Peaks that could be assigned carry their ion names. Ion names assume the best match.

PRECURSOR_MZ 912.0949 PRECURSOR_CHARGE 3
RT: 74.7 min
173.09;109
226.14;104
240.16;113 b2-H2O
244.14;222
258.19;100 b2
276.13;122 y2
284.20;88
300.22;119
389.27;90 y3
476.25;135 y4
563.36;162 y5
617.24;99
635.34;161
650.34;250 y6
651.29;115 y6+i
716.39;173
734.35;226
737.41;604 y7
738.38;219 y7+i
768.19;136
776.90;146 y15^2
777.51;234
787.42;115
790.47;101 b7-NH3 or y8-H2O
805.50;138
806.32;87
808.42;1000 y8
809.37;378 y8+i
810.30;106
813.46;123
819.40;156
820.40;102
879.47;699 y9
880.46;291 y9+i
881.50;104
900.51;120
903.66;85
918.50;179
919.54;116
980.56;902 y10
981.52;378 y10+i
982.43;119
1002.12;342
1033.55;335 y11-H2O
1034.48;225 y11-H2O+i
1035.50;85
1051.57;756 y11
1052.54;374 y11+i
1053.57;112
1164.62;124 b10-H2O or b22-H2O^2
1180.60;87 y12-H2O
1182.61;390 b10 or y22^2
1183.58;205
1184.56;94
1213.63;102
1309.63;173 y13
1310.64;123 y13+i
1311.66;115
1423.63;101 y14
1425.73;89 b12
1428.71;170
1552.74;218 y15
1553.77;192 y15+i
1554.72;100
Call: EKLCYVALDFENE[-18.0106]M[+15.9949]ATAASSSSLEK, 0.30; or something else, 0.70

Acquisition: The biological material was derived from Homo sapiens. The sample: material: skeletal muscle biopsy; clinical group: healthy (no neuromuscular disorder); extract: whole tissue protein lysate, tryptic digest. The proteins underwent trypsin digestion. MS/MS on Orbitrap Fusion Lumos, fragmentation by HCD. The fragment scans are low resolution (about ±0.5 m/z).